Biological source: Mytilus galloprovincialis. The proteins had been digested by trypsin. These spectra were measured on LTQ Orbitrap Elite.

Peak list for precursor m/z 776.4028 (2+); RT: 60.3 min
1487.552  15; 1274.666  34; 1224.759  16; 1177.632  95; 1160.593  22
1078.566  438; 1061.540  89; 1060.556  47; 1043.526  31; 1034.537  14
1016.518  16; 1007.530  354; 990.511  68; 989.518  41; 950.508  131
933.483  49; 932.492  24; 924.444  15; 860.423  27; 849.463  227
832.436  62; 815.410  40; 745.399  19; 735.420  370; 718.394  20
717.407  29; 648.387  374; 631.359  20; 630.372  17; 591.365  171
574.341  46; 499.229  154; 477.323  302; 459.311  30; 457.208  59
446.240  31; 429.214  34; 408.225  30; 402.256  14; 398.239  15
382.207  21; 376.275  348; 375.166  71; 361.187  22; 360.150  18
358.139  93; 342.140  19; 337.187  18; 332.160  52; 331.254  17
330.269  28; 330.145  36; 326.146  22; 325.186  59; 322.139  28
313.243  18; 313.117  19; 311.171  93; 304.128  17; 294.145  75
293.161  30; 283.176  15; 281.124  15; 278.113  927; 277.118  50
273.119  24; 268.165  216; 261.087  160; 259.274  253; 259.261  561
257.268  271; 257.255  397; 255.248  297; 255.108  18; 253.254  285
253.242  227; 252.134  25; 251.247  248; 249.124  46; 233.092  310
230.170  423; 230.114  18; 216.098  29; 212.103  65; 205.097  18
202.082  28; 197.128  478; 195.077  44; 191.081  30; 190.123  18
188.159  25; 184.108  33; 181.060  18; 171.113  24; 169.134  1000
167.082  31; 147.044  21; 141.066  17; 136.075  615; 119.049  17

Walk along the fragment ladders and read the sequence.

The precursor m/z of 776.4028 at charge 2+ translates to a neutral mass of 1550.791 Da.

y ions, from the C-terminus, starting at water plus a proton (19.018):
y1 376.275: +357.257 = K(+229.16)
y2 477.323: +101.048 = T
y3 591.365: +114.042 = N
y4 648.387: +57.022 = G
y5 735.420: +87.033 = S
y6 849.463: +114.043 = N
y7 950.508: +101.045 = T
y8 1007.530: +57.022 = G
y9 1078.566: +71.036 = A
y10 1177.632: +99.066 = V
Step from the last y ion to MH+: 374.17 = residues left unassigned

b-ion series, N-terminus onward, starting at 1.007 (a proton):
b2 278.113: +277.106 = maybe N + Y; order not shown
b3 375.166: +97.053 = P

These steps get as far as <gap 277.106>PVAGTNSGNTK[TMT6plex], leaving the gaps open.

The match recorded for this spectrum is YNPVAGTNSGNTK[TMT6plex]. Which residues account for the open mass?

277.106 = YN (calculated 277.106)
Its calculated mass is 1550.789 Da, and the precursor gives 1550.791.

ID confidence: very strong, 99%
Labelled peaks:
mz,ion
376.28,y1
477.32,y2
591.37,y3
648.39,y4
735.42,y5
849.46,y6
950.51,y7
1007.53,y8
1078.57,y9
1177.63,y10
278.11,b2
375.17,b3
459.31,y2-H2O
574.34,y3-NH3
630.37,y4-H2O
631.36,y4-NH3
717.41,y5-H2O
718.39,y5-NH3
832.44,y6-NH3
932.49,y7-H2O
933.48,y7-NH3
989.52,y8-H2O
990.51,y8-NH3
1060.56,y9-H2O
1061.54,y9-NH3
261.09,b2-NH3
358.14,b3-NH3
457.21,b4-NH3
169.13,PV-CO internal
171.11,VA internal
184.11,NP-CO internal
197.13,PV internal
202.08,NS internal
212.10,NP internal
216.10,TN internal
230.11,AGT internal
255.11,GTN-H2O internal
268.17,PVA internal
273.12,GTN internal
311.17,NPV internal
325.19,PVAG internal
360.15,GTNS internal
382.21,NPVA internal
136.08,immonium Y
230.17,whole tag